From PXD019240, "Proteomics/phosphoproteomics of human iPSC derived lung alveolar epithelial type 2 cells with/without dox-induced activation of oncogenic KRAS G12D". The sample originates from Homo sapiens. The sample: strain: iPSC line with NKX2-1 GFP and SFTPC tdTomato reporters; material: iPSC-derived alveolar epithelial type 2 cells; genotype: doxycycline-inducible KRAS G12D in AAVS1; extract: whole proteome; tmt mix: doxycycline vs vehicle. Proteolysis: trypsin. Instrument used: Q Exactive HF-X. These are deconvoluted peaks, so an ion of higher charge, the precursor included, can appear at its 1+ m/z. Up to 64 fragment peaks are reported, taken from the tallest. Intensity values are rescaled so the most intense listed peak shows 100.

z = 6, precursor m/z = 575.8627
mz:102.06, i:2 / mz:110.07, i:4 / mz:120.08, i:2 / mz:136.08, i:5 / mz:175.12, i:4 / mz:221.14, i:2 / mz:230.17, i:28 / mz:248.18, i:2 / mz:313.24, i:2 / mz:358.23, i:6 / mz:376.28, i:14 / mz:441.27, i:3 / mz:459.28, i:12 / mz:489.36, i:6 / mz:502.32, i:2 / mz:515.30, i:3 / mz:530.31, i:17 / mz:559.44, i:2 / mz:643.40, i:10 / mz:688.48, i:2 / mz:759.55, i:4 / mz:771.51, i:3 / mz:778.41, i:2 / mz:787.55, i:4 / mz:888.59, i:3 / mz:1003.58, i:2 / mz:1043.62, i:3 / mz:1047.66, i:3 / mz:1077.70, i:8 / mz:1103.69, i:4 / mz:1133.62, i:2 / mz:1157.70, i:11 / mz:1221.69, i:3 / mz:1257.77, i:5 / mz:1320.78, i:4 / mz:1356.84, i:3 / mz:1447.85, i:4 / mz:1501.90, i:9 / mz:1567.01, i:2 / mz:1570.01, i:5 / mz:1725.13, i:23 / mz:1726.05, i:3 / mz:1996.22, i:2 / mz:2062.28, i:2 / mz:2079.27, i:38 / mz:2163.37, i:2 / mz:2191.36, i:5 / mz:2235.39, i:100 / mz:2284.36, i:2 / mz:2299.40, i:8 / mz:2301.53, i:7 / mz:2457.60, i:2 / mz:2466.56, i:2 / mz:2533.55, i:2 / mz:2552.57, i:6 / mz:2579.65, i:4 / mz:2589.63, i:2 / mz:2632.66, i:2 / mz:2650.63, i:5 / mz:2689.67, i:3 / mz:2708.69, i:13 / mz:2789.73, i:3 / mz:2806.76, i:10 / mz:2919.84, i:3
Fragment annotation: 376.28 [y1 +K(tmt)]; 489.36 [y2 +L]; 1501.90 [y9]; 1996.22 [y11 +HK(tmt)]; 2466.56 [y13 +LK(tmt)]; 2579.65 [y14 +L]; 2708.69 [y15 +E]; 358.23 [b1 +(tmt)-Q]; 459.28 [b2 +T]; 530.31 [b3 +A]; 643.40 [b4 +L]; 2789.73 [y16-H2O]; 441.27 [b2-H2O]; 2457.60 [b14-NH3]; 502.32 [a3]; 102.06 [imm E]; 110.07 [imm H]; 230.17 [tag ion]
Match: (tmt)-QTALVELLK(tmt)HK(tmt)PK(tmt)ATEEQLK(tmt)
Certainty: 0.99
Monoisotopic mass: 3449.1359 Da
Backbone bonds with an ion: 11 of 19
Taxon: Bos taurus
Neutral mass: 3449.133 Da